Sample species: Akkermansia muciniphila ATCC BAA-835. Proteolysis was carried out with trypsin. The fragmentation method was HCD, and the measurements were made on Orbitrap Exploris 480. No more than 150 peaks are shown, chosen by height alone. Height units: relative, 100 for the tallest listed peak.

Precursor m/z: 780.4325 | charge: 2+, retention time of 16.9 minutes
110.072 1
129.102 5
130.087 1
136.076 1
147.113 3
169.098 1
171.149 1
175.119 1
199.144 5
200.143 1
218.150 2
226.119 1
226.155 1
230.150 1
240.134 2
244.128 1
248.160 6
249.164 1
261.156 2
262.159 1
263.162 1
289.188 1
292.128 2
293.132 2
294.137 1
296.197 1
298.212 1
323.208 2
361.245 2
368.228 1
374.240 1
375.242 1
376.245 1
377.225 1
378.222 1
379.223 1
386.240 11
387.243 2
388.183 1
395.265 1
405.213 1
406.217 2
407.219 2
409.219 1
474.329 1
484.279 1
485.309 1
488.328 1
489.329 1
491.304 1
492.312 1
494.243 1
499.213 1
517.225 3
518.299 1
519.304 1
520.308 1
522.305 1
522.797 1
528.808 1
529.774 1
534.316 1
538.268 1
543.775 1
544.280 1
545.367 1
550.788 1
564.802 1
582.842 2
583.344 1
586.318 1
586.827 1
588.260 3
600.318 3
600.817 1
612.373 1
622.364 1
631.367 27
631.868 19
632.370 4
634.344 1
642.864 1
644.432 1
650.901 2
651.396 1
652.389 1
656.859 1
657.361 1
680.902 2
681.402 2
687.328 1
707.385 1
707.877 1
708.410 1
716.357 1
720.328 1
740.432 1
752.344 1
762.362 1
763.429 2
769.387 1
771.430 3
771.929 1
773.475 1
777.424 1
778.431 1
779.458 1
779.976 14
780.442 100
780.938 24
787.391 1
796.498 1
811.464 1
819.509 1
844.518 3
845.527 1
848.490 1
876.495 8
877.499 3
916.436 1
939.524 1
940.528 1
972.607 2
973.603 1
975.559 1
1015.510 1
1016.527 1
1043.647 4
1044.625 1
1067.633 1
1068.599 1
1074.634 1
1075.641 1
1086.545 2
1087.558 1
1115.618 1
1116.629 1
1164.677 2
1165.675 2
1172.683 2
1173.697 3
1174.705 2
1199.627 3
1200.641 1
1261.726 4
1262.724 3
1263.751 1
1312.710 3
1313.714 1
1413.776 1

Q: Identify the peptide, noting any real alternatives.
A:
1. SGDKEAKAEVALITK [0.90]

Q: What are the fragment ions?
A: 147.11 -> y1, 248.16 -> y2, 361.25 -> y3, 474.33 -> y4, 545.37 -> y5, 644.43 -> y6, 773.48 -> y7, 844.52 -> y8, 972.61 -> y9, 1043.65 -> y10, 1172.68 -> y11, 650.90 -> y12^2, 708.41 -> y13^2, 388.18 -> b4, 517.23 -> b5, 588.26 -> b6, 716.36 -> b7, 787.39 -> b8, 916.44 -> b9, 1015.51 -> b10, 1086.55 -> b11, 543.78 -> b11^2, 1199.63 -> b12, 600.32 -> b12^2, 1312.71 -> b13, 656.86 -> b13^2, 707.39 -> b14^2, 129.10 -> y1-H2O, 130.09 -> y1-NH3, 230.15 -> y2-H2O, 499.21 -> b5-H2O, 769.39 -> b8-H2O, 771.43 -> precursor-H2O^2, 780.44 -> precursor^2, 249.16 -> y2 isotope, 544.28 -> b11^2 isotope, 600.82 -> b12^2 isotope, 657.36 -> b13^2 isotope, 771.93 -> precursor-H2O^2 isotope, 780.94 -> precursor^2 isotope, 845.53 -> y8 isotope, 973.60 -> y9 isotope, 1200.64 -> b12 isotope, 1313.71 -> b13 isotope
Probably co-isolated: VVVPPKGAAPSAVPAAK, 2+, precursor 779.97. Ions: 199.14 -> b2, 218.15 -> y2, 289.19 -> y3, 298.21 -> b3, 386.24 -> y4, 395.27 -> b4, 485.31 -> y5, 740.43 -> y8, 811.46 -> y9, 819.51 -> b9, 939.52 -> y11, 1074.63 -> b12, 1164.68 -> y13, 1173.70 -> b13, 1261.73 -> y14